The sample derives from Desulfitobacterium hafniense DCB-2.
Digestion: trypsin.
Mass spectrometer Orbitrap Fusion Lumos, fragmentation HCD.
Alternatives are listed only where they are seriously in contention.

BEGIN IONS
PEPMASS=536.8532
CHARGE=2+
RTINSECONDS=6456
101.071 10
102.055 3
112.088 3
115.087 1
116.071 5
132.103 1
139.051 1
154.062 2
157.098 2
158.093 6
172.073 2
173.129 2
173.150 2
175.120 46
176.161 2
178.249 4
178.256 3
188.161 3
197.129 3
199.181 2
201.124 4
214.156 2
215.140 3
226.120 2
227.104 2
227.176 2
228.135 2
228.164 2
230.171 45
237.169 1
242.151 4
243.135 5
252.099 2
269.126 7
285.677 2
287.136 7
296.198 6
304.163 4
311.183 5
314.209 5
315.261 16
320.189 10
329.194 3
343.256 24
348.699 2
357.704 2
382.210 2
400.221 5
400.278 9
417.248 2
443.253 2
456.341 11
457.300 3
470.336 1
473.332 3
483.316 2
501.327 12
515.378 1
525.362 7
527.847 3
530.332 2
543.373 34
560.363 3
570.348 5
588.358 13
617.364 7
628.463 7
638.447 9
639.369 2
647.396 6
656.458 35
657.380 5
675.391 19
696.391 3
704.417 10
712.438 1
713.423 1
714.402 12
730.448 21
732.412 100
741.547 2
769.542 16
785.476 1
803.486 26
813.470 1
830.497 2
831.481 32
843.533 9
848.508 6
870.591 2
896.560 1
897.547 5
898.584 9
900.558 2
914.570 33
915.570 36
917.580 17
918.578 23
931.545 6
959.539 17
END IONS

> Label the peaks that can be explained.
102.055 E immonium
112.088 R-17 immonium
158.093 y1-17
175.120 y1
230.171 whole tag
287.136 y2-17
296.198 LSL-18 internal
304.163 y2
314.209 LSL internal
315.261 a1
343.256 b1
400.221 y3-17
417.248 y3
443.253 SLLE internal
456.341 b2
515.378 a3
525.362 b3-18
527.847 parent-18^2+
530.332 y4
543.373 b3
617.364 y5
628.463 a4
638.447 b4-18
656.458 b4
712.438 y6-18
713.423 y6-17
730.448 y6
741.547 a5
769.542 b5
870.591 a6
898.584 b6

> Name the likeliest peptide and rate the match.
  (tmt)-ILSLLER | 0.99

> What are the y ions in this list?
y1, y2, y3, y4, y5 and y6.

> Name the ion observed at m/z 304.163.
The peak at m/z 304.163 belongs to y2, i.e. the last 2 residues (ER), charge 1+.

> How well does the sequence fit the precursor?
The theoretical m/z is 536.8500, which gives an error of +5.9 ppm.